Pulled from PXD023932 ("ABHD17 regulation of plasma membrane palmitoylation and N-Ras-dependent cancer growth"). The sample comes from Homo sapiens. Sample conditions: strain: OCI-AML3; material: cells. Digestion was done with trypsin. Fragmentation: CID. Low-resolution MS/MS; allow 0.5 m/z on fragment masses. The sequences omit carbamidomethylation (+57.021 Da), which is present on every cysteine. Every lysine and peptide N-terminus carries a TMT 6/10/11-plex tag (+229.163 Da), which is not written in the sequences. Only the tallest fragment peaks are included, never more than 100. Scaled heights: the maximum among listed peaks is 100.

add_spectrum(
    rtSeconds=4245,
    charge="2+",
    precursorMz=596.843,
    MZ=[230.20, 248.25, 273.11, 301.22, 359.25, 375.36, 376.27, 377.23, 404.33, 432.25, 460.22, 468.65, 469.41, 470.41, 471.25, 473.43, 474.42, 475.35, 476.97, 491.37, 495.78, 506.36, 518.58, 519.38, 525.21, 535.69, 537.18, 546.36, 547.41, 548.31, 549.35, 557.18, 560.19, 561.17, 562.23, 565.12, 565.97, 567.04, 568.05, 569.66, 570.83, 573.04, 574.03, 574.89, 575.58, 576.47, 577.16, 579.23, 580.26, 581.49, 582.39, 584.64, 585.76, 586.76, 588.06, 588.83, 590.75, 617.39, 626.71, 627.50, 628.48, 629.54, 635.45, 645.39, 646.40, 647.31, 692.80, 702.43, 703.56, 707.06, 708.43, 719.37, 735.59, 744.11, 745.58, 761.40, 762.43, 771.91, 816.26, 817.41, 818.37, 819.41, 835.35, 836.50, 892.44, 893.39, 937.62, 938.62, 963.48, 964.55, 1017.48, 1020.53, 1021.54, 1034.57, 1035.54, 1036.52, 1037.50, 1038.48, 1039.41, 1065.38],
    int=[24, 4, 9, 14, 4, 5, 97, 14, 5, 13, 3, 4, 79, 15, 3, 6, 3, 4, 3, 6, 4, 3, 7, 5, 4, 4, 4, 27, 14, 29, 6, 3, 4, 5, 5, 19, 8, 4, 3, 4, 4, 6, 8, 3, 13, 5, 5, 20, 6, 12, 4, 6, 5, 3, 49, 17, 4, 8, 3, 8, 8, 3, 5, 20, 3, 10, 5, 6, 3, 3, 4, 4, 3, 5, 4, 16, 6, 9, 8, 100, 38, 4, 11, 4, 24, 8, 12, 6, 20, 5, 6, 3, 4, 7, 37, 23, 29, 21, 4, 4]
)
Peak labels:
376.27  y1 +K
491.37  y2 +D
548.31  y3 +G
647.31  y4 +V
761.40  y5 +N
892.44  y6 +M
301.22  b1 +A
432.25  b2 +M
546.36  b3 +N
645.39  b4 +V
702.43  b5 +G
817.41  b6 +D
359.25  y1-NH3
273.11  a1
404.33  a2
617.39  a4
588.06  parent-H2O++
377.23  y1 13C
549.35  y3 13C
646.40  b4 13C
703.56  b5 13C
762.43  y5 13C
818.37  b6 13C
893.39  y6 13C
Likeliest peptide: AMNVGDK (99%)
Modified residues: only the fixed ones; Protein match: Catechol O-methyltransferase (COMT, P21964); Residues: 89-95; Protein's organism: Homo sapiens; Observed mass: 1191.671 Da; Residues the ladder does not order: none